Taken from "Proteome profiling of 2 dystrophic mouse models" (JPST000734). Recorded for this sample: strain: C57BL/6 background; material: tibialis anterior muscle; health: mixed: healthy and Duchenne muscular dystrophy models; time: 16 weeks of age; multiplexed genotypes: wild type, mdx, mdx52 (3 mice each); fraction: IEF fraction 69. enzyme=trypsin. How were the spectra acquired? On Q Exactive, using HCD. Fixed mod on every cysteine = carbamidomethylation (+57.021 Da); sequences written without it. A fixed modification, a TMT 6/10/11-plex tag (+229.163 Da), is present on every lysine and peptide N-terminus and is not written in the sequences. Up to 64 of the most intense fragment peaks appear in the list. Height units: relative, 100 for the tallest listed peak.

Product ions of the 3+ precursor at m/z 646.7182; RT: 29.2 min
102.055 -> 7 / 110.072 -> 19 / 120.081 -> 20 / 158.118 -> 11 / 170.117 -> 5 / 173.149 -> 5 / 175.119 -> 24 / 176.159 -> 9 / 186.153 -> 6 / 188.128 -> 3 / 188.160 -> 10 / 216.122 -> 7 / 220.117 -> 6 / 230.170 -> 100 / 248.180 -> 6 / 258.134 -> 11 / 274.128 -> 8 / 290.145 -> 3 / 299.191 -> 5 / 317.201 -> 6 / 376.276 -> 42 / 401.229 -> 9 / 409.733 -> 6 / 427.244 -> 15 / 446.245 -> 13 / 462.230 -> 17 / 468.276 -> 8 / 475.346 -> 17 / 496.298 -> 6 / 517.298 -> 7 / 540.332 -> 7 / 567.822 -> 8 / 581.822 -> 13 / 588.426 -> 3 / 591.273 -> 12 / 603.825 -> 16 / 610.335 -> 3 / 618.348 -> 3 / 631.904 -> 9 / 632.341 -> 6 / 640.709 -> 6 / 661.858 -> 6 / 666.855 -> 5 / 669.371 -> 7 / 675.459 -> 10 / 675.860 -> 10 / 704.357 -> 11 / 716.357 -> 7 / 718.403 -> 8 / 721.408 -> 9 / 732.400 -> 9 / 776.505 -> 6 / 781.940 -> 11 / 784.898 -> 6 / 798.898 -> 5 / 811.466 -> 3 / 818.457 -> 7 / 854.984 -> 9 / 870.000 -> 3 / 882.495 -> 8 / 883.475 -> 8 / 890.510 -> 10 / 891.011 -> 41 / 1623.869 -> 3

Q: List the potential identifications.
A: SETEKETSLVK, probability 99%

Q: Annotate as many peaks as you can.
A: 102.055 Imm-E, 230.170 whole tag, 317.201 b1+, 376.276 y1+, 446.245 b2+, 475.346 y2+, 517.298 b5++, 581.822 b6++, 588.426 y3+, 631.904 y7++, 632.341 b7++, 640.709 precursor-H2O+++, 666.855 b8-H2O++, 675.459 y4+, 675.860 b8++, 732.400 b9++, 776.505 y5+, 781.940 b10++, 811.466 y10++

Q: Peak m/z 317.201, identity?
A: Peak at m/z 317.201, assigned b1+: the first residue (S), charge 1+.

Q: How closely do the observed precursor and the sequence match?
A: The expected m/z is 646.7169, making the error +2.0 ppm.

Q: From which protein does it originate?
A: Centrosomal protein of 170 kDa (Cep170, Q6A065), residues 724 to 734.